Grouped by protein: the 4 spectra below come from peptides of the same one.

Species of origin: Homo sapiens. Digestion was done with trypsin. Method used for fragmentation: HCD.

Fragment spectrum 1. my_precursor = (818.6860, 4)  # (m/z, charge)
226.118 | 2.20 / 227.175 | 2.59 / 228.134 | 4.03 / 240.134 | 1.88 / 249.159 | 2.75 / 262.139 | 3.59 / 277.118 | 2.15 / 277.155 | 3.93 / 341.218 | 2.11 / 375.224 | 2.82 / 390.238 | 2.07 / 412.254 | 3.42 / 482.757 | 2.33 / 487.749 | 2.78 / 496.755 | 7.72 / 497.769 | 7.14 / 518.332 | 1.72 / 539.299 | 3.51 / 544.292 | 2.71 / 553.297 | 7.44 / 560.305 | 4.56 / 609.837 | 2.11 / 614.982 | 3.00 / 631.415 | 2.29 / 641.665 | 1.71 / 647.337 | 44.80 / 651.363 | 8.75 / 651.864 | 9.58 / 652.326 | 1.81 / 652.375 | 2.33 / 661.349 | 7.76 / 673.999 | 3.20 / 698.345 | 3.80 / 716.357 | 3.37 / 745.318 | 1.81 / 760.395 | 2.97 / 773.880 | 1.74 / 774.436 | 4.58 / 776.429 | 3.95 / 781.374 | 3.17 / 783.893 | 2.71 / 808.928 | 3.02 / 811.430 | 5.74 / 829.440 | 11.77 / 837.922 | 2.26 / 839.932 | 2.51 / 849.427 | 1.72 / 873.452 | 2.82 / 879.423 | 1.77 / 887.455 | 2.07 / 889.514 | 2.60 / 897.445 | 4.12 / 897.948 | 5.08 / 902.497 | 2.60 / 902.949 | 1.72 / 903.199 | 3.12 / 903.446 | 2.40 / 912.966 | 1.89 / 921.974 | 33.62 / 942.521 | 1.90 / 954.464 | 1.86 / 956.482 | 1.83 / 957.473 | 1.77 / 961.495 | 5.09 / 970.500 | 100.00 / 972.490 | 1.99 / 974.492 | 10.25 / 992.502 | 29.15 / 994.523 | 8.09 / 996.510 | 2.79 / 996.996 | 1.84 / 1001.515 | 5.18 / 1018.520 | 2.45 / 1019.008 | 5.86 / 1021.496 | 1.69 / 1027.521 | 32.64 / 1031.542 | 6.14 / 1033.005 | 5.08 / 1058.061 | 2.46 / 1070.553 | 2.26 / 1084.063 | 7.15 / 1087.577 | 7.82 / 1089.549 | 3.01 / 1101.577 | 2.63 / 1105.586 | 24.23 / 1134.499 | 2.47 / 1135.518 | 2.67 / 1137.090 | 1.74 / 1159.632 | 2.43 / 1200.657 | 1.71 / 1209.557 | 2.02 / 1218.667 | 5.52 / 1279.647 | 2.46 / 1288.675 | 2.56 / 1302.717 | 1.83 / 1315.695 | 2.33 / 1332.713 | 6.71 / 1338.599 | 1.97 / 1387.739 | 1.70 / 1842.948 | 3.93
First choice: ESSGNKLLYILNPPETQVEKEQITGQIDK
Conf.: high, 99%
Marked peaks: 227.175 int. LL, 228.134 int. LN, 249.159 int. LY-CO, 262.139 y2, 277.155 int. LY, 341.218 int. ILN, 375.224 y3, 390.238 int. LLY, 487.749 b9-H2O++, 496.755 b9++, 518.332 int. KLLY, 544.292 b10-H2O++, 553.297 b10++, 560.305 y5, 609.837 b11++, 614.982 y16+++, 647.337 y17+++, 652.326 int. PPETQV, 661.349 y6, 698.345 b7-H2O, 716.357 b7, 774.436 y7, 808.928 y14++, 811.430 b8-H2O, 829.440 b8, 873.452 y15++, 902.497 y8, 912.966 y16-H2O++, 921.974 y16++, 961.495 y17-H2O++, 970.500 y17++, 974.492 b9-H2O, 992.502 b9, 1018.520 y18-H2O++, 1019.008 y18-NH3++, 1027.521 y18++, 1031.542 y9, 1084.063 y19++, 1087.577 b10-H2O, 1105.586 b10, 1159.632 y10, 1200.657 b11-H2O, 1218.667 b11, 1288.675 y11, 1315.695 b12-NH3, 1332.713 b12, 1387.739 y12, 1842.948 y16

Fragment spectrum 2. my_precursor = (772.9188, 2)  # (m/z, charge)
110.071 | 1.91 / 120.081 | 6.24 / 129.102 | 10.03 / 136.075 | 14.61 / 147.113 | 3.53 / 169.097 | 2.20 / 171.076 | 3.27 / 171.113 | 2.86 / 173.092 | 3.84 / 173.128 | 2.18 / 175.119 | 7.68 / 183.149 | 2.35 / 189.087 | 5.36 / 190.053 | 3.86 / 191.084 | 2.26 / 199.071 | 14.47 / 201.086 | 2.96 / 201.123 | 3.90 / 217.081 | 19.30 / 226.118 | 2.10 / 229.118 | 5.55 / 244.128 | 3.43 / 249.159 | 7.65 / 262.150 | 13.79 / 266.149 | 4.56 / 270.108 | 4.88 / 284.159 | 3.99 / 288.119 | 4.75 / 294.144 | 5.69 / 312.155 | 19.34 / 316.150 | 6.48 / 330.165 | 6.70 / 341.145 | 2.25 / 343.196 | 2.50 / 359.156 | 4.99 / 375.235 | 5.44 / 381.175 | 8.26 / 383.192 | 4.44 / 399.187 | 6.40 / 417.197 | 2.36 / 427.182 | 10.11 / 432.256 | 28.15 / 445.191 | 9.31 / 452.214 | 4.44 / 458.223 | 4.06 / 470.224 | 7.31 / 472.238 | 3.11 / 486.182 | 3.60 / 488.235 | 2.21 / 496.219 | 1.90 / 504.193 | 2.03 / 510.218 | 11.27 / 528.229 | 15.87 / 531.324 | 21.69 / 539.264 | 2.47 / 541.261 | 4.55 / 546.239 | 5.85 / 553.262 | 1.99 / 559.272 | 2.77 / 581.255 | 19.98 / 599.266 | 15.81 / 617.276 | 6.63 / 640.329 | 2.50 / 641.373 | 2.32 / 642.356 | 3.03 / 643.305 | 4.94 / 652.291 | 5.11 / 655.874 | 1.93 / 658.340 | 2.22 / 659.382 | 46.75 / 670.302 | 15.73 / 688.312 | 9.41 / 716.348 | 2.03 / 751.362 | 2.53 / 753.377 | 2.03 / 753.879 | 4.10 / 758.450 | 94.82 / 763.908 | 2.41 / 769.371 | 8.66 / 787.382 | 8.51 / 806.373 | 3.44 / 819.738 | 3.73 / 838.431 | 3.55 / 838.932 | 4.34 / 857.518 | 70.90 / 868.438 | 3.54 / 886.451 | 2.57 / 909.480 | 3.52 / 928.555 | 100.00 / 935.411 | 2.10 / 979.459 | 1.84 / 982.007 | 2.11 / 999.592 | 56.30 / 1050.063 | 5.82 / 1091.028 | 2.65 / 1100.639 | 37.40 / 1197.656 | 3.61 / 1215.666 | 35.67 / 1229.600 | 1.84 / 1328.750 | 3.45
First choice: ESLDTAAVVQVGISR
Conf.: high, 99%
Marked peaks: 171.113 int. AV, 173.092 int. TA, 173.128 int. SL-CO, 175.119 y1, 189.087 a2, 199.071 b2-H2O, 201.123 int. SL, 217.081 b2, 226.118 int. TAA-H2O, 229.118 int. LD, 244.128 int. TAA, 262.150 y2, 270.108 int. DTA-H2O, 288.119 int. DTA, 312.155 b3-H2O, 316.150 int. SLD, 330.165 b3, 343.196 int. TAAV, 359.156 int. DTAA, 375.235 y3, 417.197 a4, 427.182 b4-H2O, 432.256 y4, 445.191 b4, 528.229 b5-H2O, 531.324 y5, 546.239 b5, 599.266 b6-H2O, 617.276 b6, 641.373 y6-H2O, 642.356 y6-NH3, 655.874 y13-H2O++, 659.382 y6, 670.302 b7-H2O, 688.312 b7, 758.450 y7, 763.908 parent-H2O++, 769.371 b8-H2O, 787.382 b8, 857.518 y8, 868.438 b9-H2O, 886.451 b9, 928.555 y9, 999.592 y10, 1100.639 y11, 1197.656 y12-H2O, 1215.666 y12, 1328.750 y13

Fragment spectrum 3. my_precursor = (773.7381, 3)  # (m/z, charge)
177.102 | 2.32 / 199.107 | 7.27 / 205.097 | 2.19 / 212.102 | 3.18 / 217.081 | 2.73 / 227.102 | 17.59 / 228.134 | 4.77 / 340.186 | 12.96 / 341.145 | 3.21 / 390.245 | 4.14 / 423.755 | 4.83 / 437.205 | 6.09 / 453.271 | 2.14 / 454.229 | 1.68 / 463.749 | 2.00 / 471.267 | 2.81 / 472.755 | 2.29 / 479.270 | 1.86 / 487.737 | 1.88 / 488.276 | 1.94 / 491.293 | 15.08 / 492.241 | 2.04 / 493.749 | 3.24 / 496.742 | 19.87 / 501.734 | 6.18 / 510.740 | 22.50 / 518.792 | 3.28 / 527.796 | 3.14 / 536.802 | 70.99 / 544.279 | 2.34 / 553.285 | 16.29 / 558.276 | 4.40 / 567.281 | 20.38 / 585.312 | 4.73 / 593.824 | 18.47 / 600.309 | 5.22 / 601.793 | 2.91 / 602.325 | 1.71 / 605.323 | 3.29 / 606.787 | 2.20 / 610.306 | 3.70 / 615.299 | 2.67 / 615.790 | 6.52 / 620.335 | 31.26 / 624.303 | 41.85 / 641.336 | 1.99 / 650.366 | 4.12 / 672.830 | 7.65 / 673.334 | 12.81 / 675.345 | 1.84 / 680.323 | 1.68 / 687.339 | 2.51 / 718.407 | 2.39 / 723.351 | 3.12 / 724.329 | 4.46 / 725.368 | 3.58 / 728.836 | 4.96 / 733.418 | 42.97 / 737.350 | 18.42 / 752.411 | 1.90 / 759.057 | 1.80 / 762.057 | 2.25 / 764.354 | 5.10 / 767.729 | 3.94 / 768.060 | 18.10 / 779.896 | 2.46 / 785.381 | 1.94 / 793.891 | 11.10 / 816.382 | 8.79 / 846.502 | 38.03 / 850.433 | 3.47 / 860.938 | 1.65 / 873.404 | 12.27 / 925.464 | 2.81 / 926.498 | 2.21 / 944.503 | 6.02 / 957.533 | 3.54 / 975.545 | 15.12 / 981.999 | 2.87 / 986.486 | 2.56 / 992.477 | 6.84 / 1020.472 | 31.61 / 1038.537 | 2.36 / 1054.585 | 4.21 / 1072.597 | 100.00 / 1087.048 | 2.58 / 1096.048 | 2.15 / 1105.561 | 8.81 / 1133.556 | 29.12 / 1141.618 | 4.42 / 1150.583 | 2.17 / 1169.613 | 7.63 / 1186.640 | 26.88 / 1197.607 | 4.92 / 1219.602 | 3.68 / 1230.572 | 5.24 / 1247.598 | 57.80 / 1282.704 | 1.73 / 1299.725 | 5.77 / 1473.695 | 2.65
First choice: RKGEESEGFLNPELLETSRK
Conf.: high, 99%
Marked peaks: 177.102 int. GF-CO, 199.107 int. PE-CO, 205.097 int. GF, 212.102 int. NP, 217.081 int. ES, 227.102 int. PE, 228.134 int. LN, 340.186 int. PEL, 341.145 int. NPE, 390.245 y3, 423.755 y7++, 437.205 b8++, 453.271 int. PELL, 454.229 int. LNPE, 471.267 b4, 479.270 y8-H2O++, 488.276 y8++, 491.293 y4, 501.734 b9-H2O++, 510.740 b9++, 527.796 y9-H2O++, 536.802 y9++, 558.276 b10-H2O++, 567.281 b10++, 585.312 y10-NH3++, 593.824 y10++, 600.309 b5, 602.325 y5-H2O, 615.299 b11-H2O++, 615.790 b11-NH3++, 620.335 y5, 624.303 b11++, 650.366 y11++, 672.830 b12++, 687.339 b6, 728.836 b13-NH3++, 733.418 y6, 737.350 b13++, 752.411 y13++, 767.729 parent-H2O+++, 768.060 parent-NH3+++, 785.381 b14-NH3++, 793.891 b14++, 816.382 b7, 846.502 y7, 850.433 b15++, 873.404 b8, 957.533 y8-H2O, 975.545 y8, 992.477 a9, 1020.472 b9, 1054.585 y9-H2O, 1072.597 y9, 1087.048 b19++, 1105.561 a10, 1133.556 b10, 1169.613 y10-NH3, 1186.640 y10, 1219.602 a11, 1230.572 b11-NH3, 1247.598 b11, 1282.704 y11-NH3, 1299.725 y11, 1473.695 b13

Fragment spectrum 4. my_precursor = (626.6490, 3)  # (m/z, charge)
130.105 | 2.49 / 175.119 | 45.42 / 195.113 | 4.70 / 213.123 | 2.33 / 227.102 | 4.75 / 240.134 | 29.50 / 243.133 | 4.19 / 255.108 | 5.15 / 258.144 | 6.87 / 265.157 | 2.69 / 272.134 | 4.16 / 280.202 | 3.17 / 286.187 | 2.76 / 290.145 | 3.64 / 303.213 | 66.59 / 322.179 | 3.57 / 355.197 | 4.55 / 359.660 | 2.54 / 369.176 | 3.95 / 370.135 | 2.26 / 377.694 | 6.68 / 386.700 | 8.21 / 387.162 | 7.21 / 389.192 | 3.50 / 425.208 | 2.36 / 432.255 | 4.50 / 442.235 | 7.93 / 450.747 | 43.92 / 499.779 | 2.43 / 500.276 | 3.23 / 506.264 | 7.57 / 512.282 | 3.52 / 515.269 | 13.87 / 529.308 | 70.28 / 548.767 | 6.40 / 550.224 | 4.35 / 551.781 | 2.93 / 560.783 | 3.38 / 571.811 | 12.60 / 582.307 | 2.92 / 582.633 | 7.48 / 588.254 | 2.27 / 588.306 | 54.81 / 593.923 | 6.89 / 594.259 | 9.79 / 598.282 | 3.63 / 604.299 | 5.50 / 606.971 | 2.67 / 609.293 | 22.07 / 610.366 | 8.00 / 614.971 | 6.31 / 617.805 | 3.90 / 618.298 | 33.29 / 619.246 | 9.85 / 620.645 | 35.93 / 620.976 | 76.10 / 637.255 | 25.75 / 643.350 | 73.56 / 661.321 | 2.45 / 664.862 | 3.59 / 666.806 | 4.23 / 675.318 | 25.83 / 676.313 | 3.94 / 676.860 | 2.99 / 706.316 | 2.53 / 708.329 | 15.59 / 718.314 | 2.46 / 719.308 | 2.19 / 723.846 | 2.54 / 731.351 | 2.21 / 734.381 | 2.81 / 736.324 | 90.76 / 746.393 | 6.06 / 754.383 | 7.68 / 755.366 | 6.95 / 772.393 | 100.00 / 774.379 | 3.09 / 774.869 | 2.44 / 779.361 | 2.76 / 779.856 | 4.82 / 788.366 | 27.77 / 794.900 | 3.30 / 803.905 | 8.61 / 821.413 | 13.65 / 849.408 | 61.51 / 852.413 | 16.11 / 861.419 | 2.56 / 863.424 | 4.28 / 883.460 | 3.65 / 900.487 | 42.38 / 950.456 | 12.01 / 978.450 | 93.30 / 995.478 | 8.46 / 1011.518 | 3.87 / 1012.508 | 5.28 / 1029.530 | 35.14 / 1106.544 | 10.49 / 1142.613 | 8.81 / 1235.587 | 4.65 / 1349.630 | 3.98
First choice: DRDYSVLEKENPEKR
Conf.: high, 99%
Marked peaks: 175.119 y1, 227.102 int. PE, 240.134 int. EK-H2O, 243.133 int. LE, 255.108 b2-NH3, 258.144 int. EK, 265.157 y4++, 272.134 b2, 286.187 y2-NH3, 303.213 y2, 322.179 y5++, 355.197 int. PEK, 359.660 b6-H2O++, 370.135 b3-NH3, 377.694 y6-H2O++, 386.700 y6++, 387.162 b3, 425.208 b7++, 432.255 y3, 442.235 y7-NH3++, 450.747 y7++, 506.264 y8-H2O++, 512.282 y4-NH3, 515.269 y8++, 529.308 y4, 550.224 b4, 571.811 y9++, 588.306 y14+++, 609.293 b10-H2O++, 618.298 b10++, 619.246 b5-H2O, 620.645 parent-H2O+++, 620.976 parent-NH3+++, 637.255 b5, 643.350 y5, 664.862 y11++, 666.806 b11-NH3++, 675.318 b11++, 708.329 a6, 718.314 b6-H2O, 723.846 b12++, 736.324 b6, 746.393 y12++, 754.383 y6-H2O, 755.366 y6-NH3, 772.393 y6, 779.361 b13-H2O++, 779.856 b13-NH3++, 788.366 b13++, 794.900 y13-H2O++, 803.905 y13++, 821.413 a7, 849.408 b7, 852.413 b14++, 883.460 y7-NH3, 900.487 y7, 950.456 a8, 978.450 b8, 1011.518 y8-H2O, 1012.508 y8-NH3, 1029.530 y8, 1106.544 b9, 1142.613 y9, 1235.587 b10, 1349.630 b11

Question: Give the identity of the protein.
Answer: E3 ubiquitin-protein ligase RBBP6 (RBBP6, Q7Z6E9).